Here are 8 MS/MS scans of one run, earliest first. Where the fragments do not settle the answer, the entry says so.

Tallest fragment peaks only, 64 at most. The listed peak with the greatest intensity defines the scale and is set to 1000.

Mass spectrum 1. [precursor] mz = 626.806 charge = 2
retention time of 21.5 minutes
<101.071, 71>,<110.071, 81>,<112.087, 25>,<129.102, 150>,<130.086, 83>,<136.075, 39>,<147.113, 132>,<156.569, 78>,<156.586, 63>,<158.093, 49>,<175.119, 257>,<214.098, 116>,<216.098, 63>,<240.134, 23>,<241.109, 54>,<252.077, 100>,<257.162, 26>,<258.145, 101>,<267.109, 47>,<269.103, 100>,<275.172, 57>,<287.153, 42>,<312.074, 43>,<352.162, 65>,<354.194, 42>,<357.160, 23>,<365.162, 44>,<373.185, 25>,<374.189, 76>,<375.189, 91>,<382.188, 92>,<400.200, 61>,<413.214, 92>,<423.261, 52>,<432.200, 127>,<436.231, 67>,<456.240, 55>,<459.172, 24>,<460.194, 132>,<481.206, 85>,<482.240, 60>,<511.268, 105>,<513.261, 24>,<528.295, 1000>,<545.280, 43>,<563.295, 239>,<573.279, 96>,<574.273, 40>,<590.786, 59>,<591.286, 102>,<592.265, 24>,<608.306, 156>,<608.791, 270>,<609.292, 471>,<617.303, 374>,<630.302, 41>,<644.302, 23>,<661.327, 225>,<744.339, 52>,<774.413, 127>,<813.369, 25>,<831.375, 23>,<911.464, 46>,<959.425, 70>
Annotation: 147.113 = y1+; 275.172 = y2+; 661.327 = y6+; 774.413 = y7+; 911.464 = y8+; 456.240 = y8++; 513.261 = y9++; 591.286 = b5+; 129.102 = y1-H2O+; 130.086 = y1-NH3+; 257.162 = y2-H2O+; 258.145 = y2-NH3+; 644.302 = y6-NH3+; 460.194 = b4-H2O+; 573.279 = b5-H2O+; 630.302 = b6-H2O+; 744.339 = b7-H2O+; 831.375 = b8-H2O+; 959.425 = b9-H2O+; 563.295 = a5+; 617.303 = precursor-H2O++; 101.071 = imm. Q; 110.071 = imm. H
Best candidate: EPNHLGNSQQK via the M+1 peak
Confidence: very likely
Also possible: none
Backbone bonds with an ion: 6 of 10; Order not fixed by the main ion series: E1-P2, G6-Q9

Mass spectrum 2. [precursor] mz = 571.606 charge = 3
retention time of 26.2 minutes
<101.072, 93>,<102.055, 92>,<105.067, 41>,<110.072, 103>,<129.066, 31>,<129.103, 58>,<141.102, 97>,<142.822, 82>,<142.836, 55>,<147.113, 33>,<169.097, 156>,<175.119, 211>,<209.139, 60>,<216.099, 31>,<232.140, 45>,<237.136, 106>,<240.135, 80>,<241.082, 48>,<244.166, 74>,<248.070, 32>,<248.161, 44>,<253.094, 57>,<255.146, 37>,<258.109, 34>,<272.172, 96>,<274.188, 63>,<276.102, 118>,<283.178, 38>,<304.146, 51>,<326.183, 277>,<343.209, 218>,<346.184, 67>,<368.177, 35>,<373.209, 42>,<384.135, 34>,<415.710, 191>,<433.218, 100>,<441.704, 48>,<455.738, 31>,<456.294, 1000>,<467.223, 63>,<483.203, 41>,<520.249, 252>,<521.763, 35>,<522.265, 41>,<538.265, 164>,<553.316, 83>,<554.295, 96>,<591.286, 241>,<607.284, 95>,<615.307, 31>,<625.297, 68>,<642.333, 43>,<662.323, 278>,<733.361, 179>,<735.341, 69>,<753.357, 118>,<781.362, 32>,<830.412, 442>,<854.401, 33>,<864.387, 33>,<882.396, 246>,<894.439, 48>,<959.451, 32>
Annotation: 175.119 = y1+; 232.140 = y2+; 346.184 = y4+; 433.218 = y5+; 520.249 = y6+; 591.286 = y7+; 662.323 = y8+; 733.361 = y9+; 830.412 = y10+; 415.710 = y10++; 959.451 = y11+; 237.136 = b2+; 467.223 = b4+; 538.265 = b5+; 625.297 = b6+; 753.357 = b7+; 882.396 = b8+; 441.704 = b8++; 607.284 = b6-H2O+; 304.146 = b6-H2O++; 735.341 = b7-H2O+; 368.177 = b7-H2O++; 864.387 = b8-H2O+; 209.139 = a2+; 854.401 = a8+; 141.102 = int PA-CO; 169.097 = int PA; 216.099 = int SQ; 240.135 = int PAA; 258.109 = int QE; 101.072 = imm. Q; 102.055 = imm. E; 110.072 = imm. H
Best candidate: HVTEASQEPAAASSGGGR via the M+1 peak
Confidence: near certain
Also possible: none
Backbone bonds with an ion: 14 of 17; Order not fixed by the main ion series: H1-V2, T3-E4

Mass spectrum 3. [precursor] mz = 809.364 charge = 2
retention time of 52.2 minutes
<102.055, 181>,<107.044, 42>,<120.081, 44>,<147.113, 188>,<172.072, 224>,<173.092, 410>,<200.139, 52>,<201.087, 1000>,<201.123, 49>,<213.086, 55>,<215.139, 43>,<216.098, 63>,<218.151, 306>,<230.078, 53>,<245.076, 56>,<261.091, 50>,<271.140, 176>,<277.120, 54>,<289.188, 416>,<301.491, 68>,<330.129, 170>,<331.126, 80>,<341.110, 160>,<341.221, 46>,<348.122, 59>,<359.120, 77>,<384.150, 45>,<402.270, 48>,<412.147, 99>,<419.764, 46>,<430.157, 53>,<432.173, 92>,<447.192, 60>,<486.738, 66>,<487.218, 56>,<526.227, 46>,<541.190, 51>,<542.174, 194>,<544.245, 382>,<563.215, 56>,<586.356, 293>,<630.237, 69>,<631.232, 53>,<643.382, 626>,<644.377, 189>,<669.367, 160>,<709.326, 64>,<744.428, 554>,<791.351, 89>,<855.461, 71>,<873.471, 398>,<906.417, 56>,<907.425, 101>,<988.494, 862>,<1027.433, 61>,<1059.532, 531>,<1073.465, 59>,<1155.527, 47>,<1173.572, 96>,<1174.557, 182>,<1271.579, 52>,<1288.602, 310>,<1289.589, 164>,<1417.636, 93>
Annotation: 147.113 = y1+; 218.151 = y2+; 289.188 = y3+; 402.270 = y4+; 586.356 = y6+; 643.382 = y7+; 744.428 = y8+; 873.471 = y9+; 988.494 = y10+; 1059.532 = y11+; 1174.557 = y12+; 1288.602 = y13+; 1417.636 = y14+; 709.326 = y14++; 201.087 = b2+; 330.129 = b3+; 630.237 = b6+; 200.139 = y2-H2O+; 201.123 = y2-NH3+; 855.461 = y9-H2O+; 1271.579 = y13-NH3+; 541.190 = b5-H2O+; 542.174 = b5-NH3+; 173.092 = a2+; 230.078 = int NN(+0.98); 245.076 = int DE; 341.110 = int ENN(+0.98)-H2O; 359.120 = int ENN(+0.98); 430.157 = int ENN(+0.98)A; 102.055 = imm. E
Best candidate: AEENN(+0.98)ADETGPSLAAK
Confidence: likely
Also possible: AEEN(+0.98)NADETGPSLAAK [long shot]
Positional isomers that this scan does not fully resolve.

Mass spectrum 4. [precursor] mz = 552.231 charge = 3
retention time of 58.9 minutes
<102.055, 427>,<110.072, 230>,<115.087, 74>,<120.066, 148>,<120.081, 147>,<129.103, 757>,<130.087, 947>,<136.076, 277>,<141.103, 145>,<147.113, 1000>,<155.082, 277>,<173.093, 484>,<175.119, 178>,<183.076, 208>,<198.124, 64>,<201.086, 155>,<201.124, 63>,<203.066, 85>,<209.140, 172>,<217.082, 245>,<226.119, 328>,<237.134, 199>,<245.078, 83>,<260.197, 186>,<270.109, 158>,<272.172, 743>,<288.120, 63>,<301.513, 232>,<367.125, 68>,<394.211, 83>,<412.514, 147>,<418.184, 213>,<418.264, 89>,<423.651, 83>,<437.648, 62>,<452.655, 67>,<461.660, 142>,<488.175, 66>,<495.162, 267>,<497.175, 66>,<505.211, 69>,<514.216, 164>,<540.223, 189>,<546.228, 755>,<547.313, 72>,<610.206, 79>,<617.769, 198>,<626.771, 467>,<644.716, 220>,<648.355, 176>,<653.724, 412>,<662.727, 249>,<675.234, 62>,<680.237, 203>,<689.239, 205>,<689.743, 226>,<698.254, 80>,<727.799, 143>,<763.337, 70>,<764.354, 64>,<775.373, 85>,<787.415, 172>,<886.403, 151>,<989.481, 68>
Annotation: 147.113 = y1+; 260.197 = y2+; 418.264 = y4+; 547.313 = y5+; 648.355 = y6+; 514.216 = y9++; 626.771 = y11++; 727.799 = y13++; 201.086 = b2+; 288.120 = b3+; 129.103 = y1-H2O+; 130.087 = y1-NH3+; 201.124 = y4-NH3++; 505.211 = y9-H2O++; 617.769 = y11-H2O++; 183.076 = b2-H2O+; 270.109 = b3-H2O+; 102.055 = a1+; 173.093 = a2+; 546.228 = precursor-H2O+++; 198.124 = int PQ-CO; 203.066 = int SD; 217.082 = int DT; 226.119 = int PQ
Best candidate: EASDPQPEDTESALK and a calcium ion in place of two protons (+37.947 Da), position not fixed by the fragments
Confidence: very likely
Also possible: none

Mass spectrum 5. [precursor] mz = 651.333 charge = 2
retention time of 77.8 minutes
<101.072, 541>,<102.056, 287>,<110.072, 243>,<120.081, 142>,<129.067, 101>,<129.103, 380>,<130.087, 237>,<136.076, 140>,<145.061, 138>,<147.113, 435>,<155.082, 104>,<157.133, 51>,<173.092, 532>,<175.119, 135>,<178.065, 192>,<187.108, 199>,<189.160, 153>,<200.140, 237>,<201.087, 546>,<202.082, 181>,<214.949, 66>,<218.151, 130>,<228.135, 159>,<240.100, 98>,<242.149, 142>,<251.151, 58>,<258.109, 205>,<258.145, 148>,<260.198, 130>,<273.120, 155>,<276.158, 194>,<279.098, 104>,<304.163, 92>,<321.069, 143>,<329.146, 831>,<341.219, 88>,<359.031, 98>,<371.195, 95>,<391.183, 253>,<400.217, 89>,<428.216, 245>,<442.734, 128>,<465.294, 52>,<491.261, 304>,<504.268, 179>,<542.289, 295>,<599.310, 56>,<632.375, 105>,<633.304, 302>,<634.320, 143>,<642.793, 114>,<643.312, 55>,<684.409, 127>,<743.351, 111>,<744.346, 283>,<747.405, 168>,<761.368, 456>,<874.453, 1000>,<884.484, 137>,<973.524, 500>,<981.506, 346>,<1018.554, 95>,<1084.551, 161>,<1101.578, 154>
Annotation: 147.113 = y1+; 276.158 = y2+; 391.183 = y3+; 504.268 = y4+; 633.304 = y5+; 761.368 = y6+; 874.453 = y7+; 973.524 = y8+; 1101.578 = y9+; 201.087 = b2+; 329.146 = b3+; 428.216 = b4+; 129.103 = y1-H2O+; 130.087 = y1-NH3+; 258.145 = y2-H2O+; 743.351 = y6-H2O+; 744.346 = y6-NH3+; 1084.551 = y9-NH3+; 542.289 = y9-H2O++; 173.092 = a2+; 400.217 = a4+; 200.140 = int QV-CO; 228.135 = int QV; 240.100 = int EQ-H2O; 242.149 = int IQ; 258.109 = int EQ; 341.219 = int QVI; 371.195 = int IQE; 101.072 = imm. Q; 102.056 = imm. E
Best candidate: AEQVIQEIDEK
Confidence: near certain
Also possible: none
Backbone bonds with an ion: 9 of 10; Order not fixed by the main ion series: A1-E2

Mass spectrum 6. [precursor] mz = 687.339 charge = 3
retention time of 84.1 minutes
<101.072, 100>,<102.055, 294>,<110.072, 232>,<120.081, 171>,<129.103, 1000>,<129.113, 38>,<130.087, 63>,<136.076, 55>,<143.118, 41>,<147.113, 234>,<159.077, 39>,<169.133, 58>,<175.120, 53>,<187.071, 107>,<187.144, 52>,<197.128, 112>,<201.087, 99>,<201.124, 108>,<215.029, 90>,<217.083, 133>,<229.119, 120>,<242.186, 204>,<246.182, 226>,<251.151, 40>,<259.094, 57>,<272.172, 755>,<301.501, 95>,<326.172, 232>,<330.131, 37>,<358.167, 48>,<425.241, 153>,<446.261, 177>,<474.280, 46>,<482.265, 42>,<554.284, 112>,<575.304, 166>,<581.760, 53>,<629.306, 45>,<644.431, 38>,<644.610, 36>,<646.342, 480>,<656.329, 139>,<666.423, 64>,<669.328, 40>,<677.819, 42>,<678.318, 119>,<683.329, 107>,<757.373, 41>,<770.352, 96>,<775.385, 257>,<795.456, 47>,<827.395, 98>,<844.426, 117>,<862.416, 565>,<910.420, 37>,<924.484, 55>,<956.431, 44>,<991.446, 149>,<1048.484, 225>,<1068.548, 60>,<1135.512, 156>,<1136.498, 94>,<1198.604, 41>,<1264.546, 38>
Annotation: 147.113 = y1+; 246.182 = y2+; 446.261 = y4+; 575.304 = y5+; 646.342 = y6+; 775.385 = y7+; 862.416 = y8+; 1048.484 = y10+; 1135.512 = y11+; 1264.546 = y12+; 242.186 = b2+; 666.423 = b6+; 795.456 = b7+; 1068.548 = b10+; 129.103 = y1-H2O+; 130.087 = y1-NH3+; 757.373 = y7-H2O+; 326.172 = int PVE; 330.131 = int EAE; 425.241 = int PVEV; 554.284 = int PVEVE; 683.329 = int PVEVEE; 102.055 = imm. E
Best candidate: IKPVEVEESGESEAEAEVK via the M+1 peak
Confidence: near certain
Also possible: none
Backbone bonds with an ion: 13 of 18; Order not fixed by the main ion series: I1-K2, P3-V6, A16-E17

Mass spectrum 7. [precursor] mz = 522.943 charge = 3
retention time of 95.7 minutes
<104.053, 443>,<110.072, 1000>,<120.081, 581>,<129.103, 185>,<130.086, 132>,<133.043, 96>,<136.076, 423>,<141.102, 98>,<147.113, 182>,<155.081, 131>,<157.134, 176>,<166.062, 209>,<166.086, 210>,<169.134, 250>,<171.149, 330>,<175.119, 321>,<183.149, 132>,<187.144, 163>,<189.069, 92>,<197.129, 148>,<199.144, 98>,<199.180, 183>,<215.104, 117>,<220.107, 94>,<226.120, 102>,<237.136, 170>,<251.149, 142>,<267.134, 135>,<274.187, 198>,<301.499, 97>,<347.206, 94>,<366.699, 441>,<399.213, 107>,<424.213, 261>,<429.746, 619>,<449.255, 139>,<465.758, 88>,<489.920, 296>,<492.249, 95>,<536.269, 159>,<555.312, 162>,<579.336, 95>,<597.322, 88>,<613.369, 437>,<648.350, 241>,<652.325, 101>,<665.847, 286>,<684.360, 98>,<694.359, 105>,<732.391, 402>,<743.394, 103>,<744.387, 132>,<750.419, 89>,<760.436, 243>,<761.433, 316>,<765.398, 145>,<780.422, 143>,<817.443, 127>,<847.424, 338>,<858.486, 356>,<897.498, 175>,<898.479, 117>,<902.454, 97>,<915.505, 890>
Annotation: 175.119 = y1+; 274.187 = y2+; 613.369 = y5+; 760.436 = y6+; 897.498 = y7+; 449.255 = y7++; 684.360 = y11++; 652.325 = b6-H2O+; 110.072 = imm. H; 120.081 = imm. F; 136.076 = imm. Y
Best candidate: QALYGHHFPIEVR
Confidence: near certain
Also possible: none
Backbone bonds with an ion: 6 of 12; Order not fixed by the main ion series: Q1-A2, L3-H6, P9-E11

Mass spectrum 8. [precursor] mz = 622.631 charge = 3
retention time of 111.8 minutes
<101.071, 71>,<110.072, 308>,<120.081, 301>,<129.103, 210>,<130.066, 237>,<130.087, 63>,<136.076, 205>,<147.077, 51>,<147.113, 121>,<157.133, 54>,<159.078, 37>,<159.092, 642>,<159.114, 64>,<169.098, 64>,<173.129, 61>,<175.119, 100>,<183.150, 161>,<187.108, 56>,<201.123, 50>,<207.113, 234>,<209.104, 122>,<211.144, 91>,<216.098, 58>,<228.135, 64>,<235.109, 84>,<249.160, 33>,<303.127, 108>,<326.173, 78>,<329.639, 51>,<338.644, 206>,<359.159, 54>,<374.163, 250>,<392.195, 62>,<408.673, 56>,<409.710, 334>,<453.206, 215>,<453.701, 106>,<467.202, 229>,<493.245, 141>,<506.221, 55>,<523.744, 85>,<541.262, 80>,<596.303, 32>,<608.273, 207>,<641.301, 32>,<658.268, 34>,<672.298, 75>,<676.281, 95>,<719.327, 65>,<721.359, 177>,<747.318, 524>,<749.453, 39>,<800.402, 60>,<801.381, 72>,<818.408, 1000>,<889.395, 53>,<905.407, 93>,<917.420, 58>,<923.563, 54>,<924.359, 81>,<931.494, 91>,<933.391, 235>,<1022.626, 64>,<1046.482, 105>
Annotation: 147.113 = y1+; 392.195 = y3+; 493.245 = y4+; 608.273 = y5+; 721.359 = y6+; 818.408 = y7+; 409.710 = y7++; 931.494 = y8+; 209.104 = b2+; 303.127 = b6++; 676.281 = b7+; 338.644 = b7++; 747.318 = b8+; 374.163 = b8++; 933.391 = b9+; 467.202 = b9++; 1046.482 = b10+; 523.744 = b10++; 129.103 = y1-H2O+; 130.087 = y1-NH3+; 800.402 = y7-H2O+; 801.381 = y7-NH3+; 658.268 = b7-H2O+; 329.639 = b7-H2O++; 719.327 = a8+; 905.407 = a9+; 159.078 = int SA; 183.150 = int LP-CO; 211.144 = int LP; 216.098 = int TN; 326.173 = int PLD; 541.262 = int PLDTN; 110.072 = imm. H; 159.092 = imm. W
Best candidate: AHGDHSAAWLPLDTNMK via the M+2 peak
Confidence: near certain
Also possible: none
Backbone bonds with an ion: 11 of 16; Order not fixed by the main ion series: A1-H2, G3-S6, N15-M16

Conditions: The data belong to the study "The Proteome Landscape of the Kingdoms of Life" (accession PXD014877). Conditions of this sample: organism: Gallus gallus; fraction: high-pH fraction 7. Proteins were digested with trypsin. Peptides were fragmented with HCD and the spectra were recorded on Q Exactive.